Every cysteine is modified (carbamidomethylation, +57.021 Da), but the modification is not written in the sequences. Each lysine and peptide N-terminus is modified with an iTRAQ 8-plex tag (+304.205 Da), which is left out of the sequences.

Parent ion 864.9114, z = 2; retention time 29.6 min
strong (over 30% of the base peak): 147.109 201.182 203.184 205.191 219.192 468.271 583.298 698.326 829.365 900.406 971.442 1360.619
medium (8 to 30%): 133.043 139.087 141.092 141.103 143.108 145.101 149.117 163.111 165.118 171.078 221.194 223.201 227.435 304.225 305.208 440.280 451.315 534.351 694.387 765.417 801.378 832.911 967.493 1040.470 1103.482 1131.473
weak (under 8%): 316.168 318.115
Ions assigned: immonium C(cam) = 133.04 | cleaved tag = 305.21 | a1 = 440.28 | y1 = 451.32 | b1 = 468.27 | y2-CH4SO = 534.35 | b2 = 583.30 | y3-CH4SO = 694.39 | b3 = 698.33 | y4-CH4SO = 765.42 | b4 = 829.37 | p-CH4SO^2 = 832.91 | b5 = 900.41 | y6-CH4SO = 967.49 | b6 = 971.44 | b7 = 1131.47
Ranking:
1) YDDMAACM[Oxidation]K (near certain)
PTMs: oxidation on M8
Formula: C58[13C]14H117N17[15N]2O23S3
Theoretical neutral mass: 1727.8142 Da
Explained intensity: 50%
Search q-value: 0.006
Observed mass: 1727.808 Da
Residues whose order the peaks leave open: none

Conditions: Sample source (organism): Capra hircus. Sample conditions: strain: Anhui white goat; material: ovary; itraq mix: prepubertal and pubertal ovaries. The protease here was trypsin. Measurements were performed with Q Exactive HF as the instrument.